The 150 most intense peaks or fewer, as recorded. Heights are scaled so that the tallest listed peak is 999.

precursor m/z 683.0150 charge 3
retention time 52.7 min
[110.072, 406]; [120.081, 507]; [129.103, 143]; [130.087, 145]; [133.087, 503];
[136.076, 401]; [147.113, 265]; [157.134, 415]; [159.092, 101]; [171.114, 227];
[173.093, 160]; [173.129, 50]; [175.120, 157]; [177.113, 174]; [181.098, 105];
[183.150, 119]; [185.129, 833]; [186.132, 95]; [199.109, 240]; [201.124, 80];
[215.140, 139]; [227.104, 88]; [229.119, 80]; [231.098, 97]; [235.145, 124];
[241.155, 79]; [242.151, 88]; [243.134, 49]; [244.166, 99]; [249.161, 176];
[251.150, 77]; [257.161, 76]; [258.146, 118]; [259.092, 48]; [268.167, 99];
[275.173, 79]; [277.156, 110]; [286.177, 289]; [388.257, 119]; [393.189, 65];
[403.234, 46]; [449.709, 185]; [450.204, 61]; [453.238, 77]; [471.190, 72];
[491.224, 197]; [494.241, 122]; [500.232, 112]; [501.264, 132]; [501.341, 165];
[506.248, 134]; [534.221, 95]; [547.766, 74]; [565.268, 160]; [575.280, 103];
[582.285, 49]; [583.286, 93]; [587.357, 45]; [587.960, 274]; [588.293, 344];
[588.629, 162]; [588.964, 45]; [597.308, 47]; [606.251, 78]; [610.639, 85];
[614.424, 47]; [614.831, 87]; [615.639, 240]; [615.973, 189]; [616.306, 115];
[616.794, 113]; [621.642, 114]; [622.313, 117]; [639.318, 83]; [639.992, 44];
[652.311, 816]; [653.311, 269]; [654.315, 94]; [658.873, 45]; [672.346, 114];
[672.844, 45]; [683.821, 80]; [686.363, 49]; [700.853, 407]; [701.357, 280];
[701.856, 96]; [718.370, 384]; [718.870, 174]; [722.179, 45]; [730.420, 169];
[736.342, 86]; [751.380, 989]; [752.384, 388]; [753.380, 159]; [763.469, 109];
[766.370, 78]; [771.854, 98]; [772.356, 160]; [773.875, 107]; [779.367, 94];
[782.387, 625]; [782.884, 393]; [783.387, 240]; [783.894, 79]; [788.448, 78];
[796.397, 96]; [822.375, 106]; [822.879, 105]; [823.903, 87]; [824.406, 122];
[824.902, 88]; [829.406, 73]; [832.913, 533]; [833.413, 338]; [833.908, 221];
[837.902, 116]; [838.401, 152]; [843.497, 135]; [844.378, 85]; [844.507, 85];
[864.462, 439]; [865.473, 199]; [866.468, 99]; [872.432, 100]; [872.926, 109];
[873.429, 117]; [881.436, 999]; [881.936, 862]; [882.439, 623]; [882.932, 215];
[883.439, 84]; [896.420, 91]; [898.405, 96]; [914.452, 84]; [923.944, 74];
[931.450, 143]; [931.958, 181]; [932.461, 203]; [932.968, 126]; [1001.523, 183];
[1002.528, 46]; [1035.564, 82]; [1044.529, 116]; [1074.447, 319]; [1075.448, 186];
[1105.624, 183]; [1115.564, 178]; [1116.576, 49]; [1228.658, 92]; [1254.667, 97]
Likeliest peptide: LATPTYGDLNHLVSATMSGV
Conf.: 0.99
Modifications: none
Mass error: +6.8 ppm
Bond coverage: 15 of 19
Organism: Homo sapiens
Order not fixed by the main ion series: L1-A2, M17-V20
Peaks accounted for: [(110.072, "imm. H"), (136.076, "imm. Y"), (157.134, "a2"), (171.114, "TP-28 internal"), (173.093, "AT internal"), (181.098, "TP-18 internal"), (185.129, "b2"), (186.132, "b2 iso1"), (199.109, "TP internal"), (201.124, "DL-28 internal"), (229.119, "DL internal"), (258.146, "VSA internal"), (268.167, "b3-18"), (286.177, "b3"), (393.189, "y4"), (494.241, "y5"), (501.264, "y10(2+)"), (565.268, "y6"), (583.286, "b11-18(2+)"), (587.960, "y17(3+)"), (588.293, "y17(3+) iso1"), (588.629, "y17(3+) iso2"), (588.964, "y17(3+) iso3"), (614.831, "y12(2+)"), (621.642, "y18(3+)"), (652.311, "y7"), (653.311, "y7 iso1"), (654.315, "y7 iso2"), (672.346, "y13(2+)"), (672.844, "y13(2+) iso1"), (686.363, "b7-18"), (700.853, "y14(2+)"), (701.357, "y14(2+) iso1"), (701.856, "y14(2+) iso2"), (751.380, "y8"), (752.384, "y8 iso1"), (773.875, "y15-17(2+)"), (782.387, "y15(2+)"), (782.884, "y15(2+) iso1"), (783.387, "y15(2+) iso2"), (783.894, "y15(2+) iso3"), (823.903, "y16-18(2+)"), (824.406, "y16-17(2+)"), (824.902, "y16-17(2+) iso1"), (832.913, "y16(2+)"), (833.413, "y16(2+) iso1"), (833.908, "y16(2+) iso2"), (864.462, "y9"), (872.432, "y17-18(2+)"), (872.926, "y17-18(2+) iso1"), (873.429, "y17-18(2+) iso2"), (881.436, "y17(2+)"), (881.936, "y17(2+) iso1"), (882.439, "y17(2+) iso2"), (931.958, "y18(2+)"), (932.461, "y18(2+) iso1"), (932.968, "y18(2+) iso2"), (1001.523, "y10"), (1002.528, "y10 iso1"), (1115.564, "y11"), (1116.576, "y11 iso1"), (1228.658, "y12")]

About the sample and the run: organism=Homo sapiens. Fragmentation was carried out by HCD.